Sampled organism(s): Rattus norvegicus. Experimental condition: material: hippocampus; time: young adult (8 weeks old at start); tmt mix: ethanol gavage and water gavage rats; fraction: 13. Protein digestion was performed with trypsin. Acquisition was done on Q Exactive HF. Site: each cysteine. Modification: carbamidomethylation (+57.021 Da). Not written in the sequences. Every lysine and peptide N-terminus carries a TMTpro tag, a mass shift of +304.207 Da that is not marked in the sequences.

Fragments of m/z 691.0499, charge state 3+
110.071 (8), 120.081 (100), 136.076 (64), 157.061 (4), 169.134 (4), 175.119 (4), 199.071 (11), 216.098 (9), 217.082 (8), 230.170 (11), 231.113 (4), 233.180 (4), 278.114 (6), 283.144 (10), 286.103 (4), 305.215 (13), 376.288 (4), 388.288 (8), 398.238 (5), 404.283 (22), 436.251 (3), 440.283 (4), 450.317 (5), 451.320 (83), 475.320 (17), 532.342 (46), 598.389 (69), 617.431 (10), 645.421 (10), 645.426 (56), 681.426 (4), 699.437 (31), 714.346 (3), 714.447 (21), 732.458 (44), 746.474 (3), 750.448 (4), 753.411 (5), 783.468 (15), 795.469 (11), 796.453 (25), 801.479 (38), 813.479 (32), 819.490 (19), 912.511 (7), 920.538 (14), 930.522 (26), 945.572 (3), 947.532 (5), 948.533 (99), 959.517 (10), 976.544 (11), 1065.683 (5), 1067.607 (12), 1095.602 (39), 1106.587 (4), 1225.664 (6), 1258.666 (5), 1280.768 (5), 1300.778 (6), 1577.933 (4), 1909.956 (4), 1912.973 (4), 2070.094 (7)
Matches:
  VAGLSSEFYNTFK - firm
Molecular formula: C84[13C]14H149N17[15N]4O27; Monoisotopic mass: 2070.1283 Da; Mass error: -0.2 ppm; Share of listed intensity explained: 85%; Bonds covered: 12 of 12; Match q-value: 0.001; Organism: Rattus norvegicus; Termini: one end was not made by the enzyme; Residues the ladder does not order: none
Fragment ions: 451.320 y(1) | 598.389 y(2) | 699.437 y(3) | 813.479 y(4) | 976.544 y(5) | 404.283 b(1) | 475.320 b(2) | 532.342 b(3) | 645.426 b(4) | 732.458 b(5) | 819.490 b(6) | 948.533 b(7) | 1095.602 b(8) | 1258.666 b(9) | 681.426 y(3)-H2O | 795.469 y(4)-H2O | 796.453 y(4)-NH3 | 398.238 y(4)-H2O^2 | 959.517 y(5)-NH3 | 1106.587 y(6)-NH3 | 714.447 b(5)-H2O | 801.479 b(6)-H2O | 930.522 b(7)-H2O | 376.288 a(1) | 617.431 a(4) | 920.538 a(7) | 1067.607 a(8) | 199.071 int. SE-H2O | 216.098 int. NT | 217.082 int. SE | 278.114 int. YN | 120.081 immonium F | 136.076 immonium Y | 305.215 whole tag